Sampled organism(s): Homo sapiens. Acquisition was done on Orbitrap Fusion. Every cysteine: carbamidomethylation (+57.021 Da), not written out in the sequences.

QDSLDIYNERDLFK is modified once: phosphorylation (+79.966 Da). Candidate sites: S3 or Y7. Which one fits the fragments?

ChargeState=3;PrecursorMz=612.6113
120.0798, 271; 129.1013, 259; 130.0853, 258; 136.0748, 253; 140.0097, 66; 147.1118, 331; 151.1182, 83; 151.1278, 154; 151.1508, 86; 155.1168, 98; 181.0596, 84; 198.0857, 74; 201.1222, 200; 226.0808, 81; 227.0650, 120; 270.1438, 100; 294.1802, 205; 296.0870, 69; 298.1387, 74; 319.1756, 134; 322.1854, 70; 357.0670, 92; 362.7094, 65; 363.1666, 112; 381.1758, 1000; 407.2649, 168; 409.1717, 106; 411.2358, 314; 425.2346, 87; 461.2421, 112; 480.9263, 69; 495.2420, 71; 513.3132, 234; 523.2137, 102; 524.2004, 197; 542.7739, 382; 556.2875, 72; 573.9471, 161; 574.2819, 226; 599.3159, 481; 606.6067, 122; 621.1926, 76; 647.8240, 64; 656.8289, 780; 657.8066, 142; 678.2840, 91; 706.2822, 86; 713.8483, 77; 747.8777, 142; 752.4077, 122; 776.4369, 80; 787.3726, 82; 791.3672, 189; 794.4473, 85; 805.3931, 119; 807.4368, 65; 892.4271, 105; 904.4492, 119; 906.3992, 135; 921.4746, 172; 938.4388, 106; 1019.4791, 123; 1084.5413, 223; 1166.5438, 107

Fits S3, not Y7: y8^2 at 542.7739, y9^2 at 599.3159 and y10^2 at 656.8289. The site is S3, and the peptide is written QDS(+79.97)LDIYNERDLFK.

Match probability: 99%
Ions assigned:
656.8289: y10^2
599.3159: y9^2
542.7739: y8^2
147.1118: y1
120.0798: immonium F
129.1013: y1-18
130.0853: y1-17
136.0748: immonium Y
1084.5413: y8
294.1802: y2
921.4746: y7
407.2649: y3
747.8777: y12-98^2
606.6067: precursor-18^3
227.0650: b2-17
904.4492: y7-17
805.3931: y13-98^2
461.2421: y7^2
706.2822: b11-18^2
226.0808: b2-18
621.1926: b5-18
807.4368: y6
647.8240: y10-18^2